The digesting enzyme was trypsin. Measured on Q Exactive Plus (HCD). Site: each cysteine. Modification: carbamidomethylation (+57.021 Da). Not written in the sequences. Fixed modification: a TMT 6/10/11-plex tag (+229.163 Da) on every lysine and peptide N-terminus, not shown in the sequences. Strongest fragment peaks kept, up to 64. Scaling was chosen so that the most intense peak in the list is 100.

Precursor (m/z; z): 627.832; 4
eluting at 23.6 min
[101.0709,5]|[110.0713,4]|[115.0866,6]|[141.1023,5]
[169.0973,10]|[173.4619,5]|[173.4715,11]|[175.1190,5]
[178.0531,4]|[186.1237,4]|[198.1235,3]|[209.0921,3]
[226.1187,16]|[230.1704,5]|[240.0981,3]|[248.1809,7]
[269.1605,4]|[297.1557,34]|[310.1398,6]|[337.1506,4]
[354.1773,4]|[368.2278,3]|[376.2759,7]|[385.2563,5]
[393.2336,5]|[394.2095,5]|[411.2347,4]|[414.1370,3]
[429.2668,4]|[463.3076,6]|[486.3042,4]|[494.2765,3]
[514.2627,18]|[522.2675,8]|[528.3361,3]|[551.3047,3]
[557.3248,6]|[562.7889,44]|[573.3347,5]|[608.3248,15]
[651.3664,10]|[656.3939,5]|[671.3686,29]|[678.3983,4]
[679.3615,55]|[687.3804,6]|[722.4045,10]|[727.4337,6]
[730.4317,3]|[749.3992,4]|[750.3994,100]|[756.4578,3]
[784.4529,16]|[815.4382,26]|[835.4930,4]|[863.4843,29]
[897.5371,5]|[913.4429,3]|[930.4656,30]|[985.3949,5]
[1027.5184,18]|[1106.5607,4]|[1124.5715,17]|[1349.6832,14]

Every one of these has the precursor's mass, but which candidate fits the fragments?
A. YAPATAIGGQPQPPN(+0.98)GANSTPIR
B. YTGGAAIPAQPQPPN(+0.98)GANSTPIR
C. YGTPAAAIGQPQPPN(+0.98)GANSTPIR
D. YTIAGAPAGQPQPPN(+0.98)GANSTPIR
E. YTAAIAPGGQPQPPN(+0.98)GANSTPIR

Answer: B
Matching the b and y ions to the spectrum gives 13 for A, 19 for B, 14 for C, 15 for D and 14 for E.

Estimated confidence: 0.99
What each peak is:
m/z 175.1190: y1
m/z 385.2563: y3
m/z 486.3042: y4
m/z 573.3347: y5
m/z 687.3804: y6
m/z 815.4382: y8
m/z 930.4656: y9
m/z 1027.5184: y10
m/z 514.2627: y10 2+
m/z 1124.5715: y11
m/z 562.7889: y11 2+
m/z 1349.6832: y13
m/z 393.2336: b1
m/z 494.2765: b2
m/z 551.3047: b3
m/z 608.3248: b4
m/z 679.3615: b5
m/z 750.3994: b6
m/z 863.4843: b7
m/z 368.2278: y3-NH3
m/z 913.4429: y9-NH3
m/z 1106.5607: y11-H2O
m/z 651.3664: a5
m/z 722.4045: a6
m/z 835.4930: a7
m/z 141.1023: internal PA-CO
m/z 169.0973: internal PA
m/z 198.1235: internal QP-CO
m/z 226.1187: internal QP
m/z 297.1557: internal PAQ
m/z 310.1398: internal PPN(+0.98)
m/z 354.1773: internal QPQ
m/z 394.2095: internal PAQP
m/z 522.2675: internal PAQPQ
m/z 101.0709: immonium Q
m/z 230.1704: tag ion